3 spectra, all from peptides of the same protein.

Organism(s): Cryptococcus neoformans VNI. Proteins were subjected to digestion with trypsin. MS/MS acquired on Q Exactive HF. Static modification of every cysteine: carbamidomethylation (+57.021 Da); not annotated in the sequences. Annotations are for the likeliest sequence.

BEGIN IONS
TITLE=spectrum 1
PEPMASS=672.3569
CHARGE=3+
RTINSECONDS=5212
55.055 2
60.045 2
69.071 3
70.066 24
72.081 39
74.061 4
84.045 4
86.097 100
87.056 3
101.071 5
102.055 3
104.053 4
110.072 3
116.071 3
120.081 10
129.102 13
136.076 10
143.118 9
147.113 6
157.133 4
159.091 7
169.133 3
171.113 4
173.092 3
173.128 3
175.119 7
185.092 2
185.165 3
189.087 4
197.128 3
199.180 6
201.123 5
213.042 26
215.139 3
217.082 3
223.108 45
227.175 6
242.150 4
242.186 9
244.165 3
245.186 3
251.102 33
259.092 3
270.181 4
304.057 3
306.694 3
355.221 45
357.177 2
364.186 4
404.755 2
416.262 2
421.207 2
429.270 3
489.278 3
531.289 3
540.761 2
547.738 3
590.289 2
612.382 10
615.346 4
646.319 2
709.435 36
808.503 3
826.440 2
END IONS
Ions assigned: 175.12 y1, 416.26 y3, 612.38 y5, 306.69 y5^2, 709.44 y6, 355.22 y6^2, 808.50 y7, 404.76 y7^2, 826.44 y15^2, 251.10 b2, 364.19 b3, 421.21 b4, 547.74 b10^2, 60.05 a1, 223.11 a2, 143.12 int IG-CO, 169.13 int VP-CO, 171.11 int IG, 197.13 int VP, 242.15 int IQ, 70.07 P immonium, 72.08 V immonium, 84.05 Q-NH3 immonium, 86.10 L/I immonium, 87.06 N immonium, 101.07 Q immonium, 104.05 M immonium, 110.07 H immonium, 136.08 Y immonium
Peptide call: SYIGMGYHNAIVPPVIQR
How sure: 0.99

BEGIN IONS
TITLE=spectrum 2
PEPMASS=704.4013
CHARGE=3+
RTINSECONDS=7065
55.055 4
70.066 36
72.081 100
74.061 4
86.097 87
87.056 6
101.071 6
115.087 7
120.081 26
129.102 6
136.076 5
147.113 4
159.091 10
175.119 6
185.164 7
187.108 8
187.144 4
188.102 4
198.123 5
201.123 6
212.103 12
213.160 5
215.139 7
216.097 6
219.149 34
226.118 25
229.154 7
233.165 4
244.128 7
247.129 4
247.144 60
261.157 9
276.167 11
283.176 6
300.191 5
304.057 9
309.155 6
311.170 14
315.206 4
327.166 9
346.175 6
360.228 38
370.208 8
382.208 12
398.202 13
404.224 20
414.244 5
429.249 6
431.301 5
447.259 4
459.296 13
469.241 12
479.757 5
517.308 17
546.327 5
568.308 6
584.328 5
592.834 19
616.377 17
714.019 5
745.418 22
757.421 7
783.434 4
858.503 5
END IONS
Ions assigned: 175.12 y1, 276.17 y2, 404.22 y3, 517.31 y4, 616.38 y5, 745.42 y6, 858.50 y7, 592.83 y10^2, 783.43 y14^2, 247.14 b2, 360.23 b3, 459.30 b4, 546.33 b5, 757.42 b7, 219.15 a2, 431.30 a4, 185.16 int LV-CO, 187.11 int VS, 187.14 int TI-CO, 198.12 int PQ-CO, 212.10 int PN, 213.16 int LV, 215.14 int TI, 226.12 int PQ, 233.17 int FL-CO, 261.16 int FL, 300.19 int LVS, 309.16 int PQT-H2O, 311.17 int PNV, 327.17 int PQT, 382.21 int PNVA, 398.20 int VSPN, 447.26 int FLVS, 70.07 P immonium, 72.08 V immonium, 74.06 T immonium, 86.10 L/I immonium, 87.06 N immonium, 101.07 Q immonium, 120.08 F immonium
Peptide call: VFLVSPNVAPQTIEVLQTR
How sure: 0.99

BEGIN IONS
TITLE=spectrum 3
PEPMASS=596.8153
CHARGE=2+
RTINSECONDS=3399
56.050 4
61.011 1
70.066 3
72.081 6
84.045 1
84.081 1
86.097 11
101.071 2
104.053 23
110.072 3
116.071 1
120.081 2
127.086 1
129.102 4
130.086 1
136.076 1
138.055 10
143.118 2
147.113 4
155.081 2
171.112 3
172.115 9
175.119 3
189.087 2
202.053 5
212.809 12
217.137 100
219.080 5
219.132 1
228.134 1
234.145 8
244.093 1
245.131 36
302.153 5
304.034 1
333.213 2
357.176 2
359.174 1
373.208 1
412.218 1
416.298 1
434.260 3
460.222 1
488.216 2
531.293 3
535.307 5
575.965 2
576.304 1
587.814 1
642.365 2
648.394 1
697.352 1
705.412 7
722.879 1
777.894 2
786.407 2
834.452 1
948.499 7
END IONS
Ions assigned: 147.11 y1, 234.15 y2, 333.21 y3, 434.26 y4, 535.31 y5, 648.39 y6, 705.41 y7, 834.45 y8, 948.50 y10, 531.29 y11^2, 245.13 b2, 302.15 b3, 359.17 b4, 488.22 b5, 129.10 y1-H2O, 130.09 y1-NH3, 217.14 a2, 460.22 a5, 587.81 precursor-H2O^2, 143.12 int LG-CO, 171.11 int LG, 228.13 int LGG, 244.09 int GGE, 357.18 int LGGE, 373.21 int GLTT, 72.08 V immonium, 84.05 E-H2O immonium, 84.08 K-NH3 immonium, 86.10 L/I immonium, 104.05 M immonium
Peptide call: MLGGEGLTTVSK
How sure: 0.99

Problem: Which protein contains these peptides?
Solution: Glycine cleavage system P protein (CNAG_01594, J9VU52).

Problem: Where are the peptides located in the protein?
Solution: SYIGMGYHNAIVPPVIQR (148-165), VFLVSPNVAPQTIEVLQTR (241-259), MLGGEGLTTVSK (859-870).

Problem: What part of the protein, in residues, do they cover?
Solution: Together they cover 49 out of 1047 residues (5%).